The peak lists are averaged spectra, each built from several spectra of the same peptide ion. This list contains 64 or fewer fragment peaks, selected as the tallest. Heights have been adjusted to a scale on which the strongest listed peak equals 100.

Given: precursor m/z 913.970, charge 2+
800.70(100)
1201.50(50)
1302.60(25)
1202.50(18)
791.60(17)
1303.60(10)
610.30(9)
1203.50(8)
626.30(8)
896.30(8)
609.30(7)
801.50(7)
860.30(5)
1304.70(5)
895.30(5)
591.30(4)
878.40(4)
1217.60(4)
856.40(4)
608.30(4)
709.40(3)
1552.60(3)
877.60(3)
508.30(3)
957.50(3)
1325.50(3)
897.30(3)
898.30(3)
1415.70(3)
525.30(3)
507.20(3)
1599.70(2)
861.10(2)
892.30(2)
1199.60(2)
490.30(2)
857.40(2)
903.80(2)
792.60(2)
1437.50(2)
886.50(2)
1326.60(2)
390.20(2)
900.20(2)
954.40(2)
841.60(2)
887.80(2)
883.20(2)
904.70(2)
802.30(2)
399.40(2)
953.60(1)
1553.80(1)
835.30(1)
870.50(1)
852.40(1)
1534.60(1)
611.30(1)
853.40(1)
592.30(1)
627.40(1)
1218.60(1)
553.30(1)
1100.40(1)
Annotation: 390.20 -> y3+, 610.30 -> y5+, 709.40 -> y6+, 856.40 -> y7+, 957.50 -> y8+, 1201.50 -> y10+, 1302.60 -> y11+, 1415.70 -> y12+, 1599.70 -> y14+, 800.70 -> y14++, 525.30 -> b5+, 626.30 -> b6+, 1217.60 -> b11+, 1552.60 -> b14+, 791.60 -> y14-H2O++, 507.20 -> b5-H2O+, 508.30 -> b5-NH3+, 608.30 -> b6-H2O+, 609.30 -> b6-NH3+, 852.40 -> b8-H2O+, 1199.60 -> b11-H2O+, 611.30 -> y5+ isotope, 627.40 -> b6+ isotope, 1202.50 -> y10+ isotope, 1218.60 -> b11+ isotope, 1303.60 -> y11+ isotope
Matches: {"LNPSLTPFTFVGYDQK": "99%"}
Mods: none
Chemical formula: C86H127N19O25
Theoretical neutral mass: 1825.9251 Da
Backbone bonds with an ion: 10 of 15
Taxon: Rattus norvegicus

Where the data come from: The sample was sourced from Rattus norvegicus. Ion dissociation was performed by CID. MS2 resolution: low (0.5 m/z tolerance).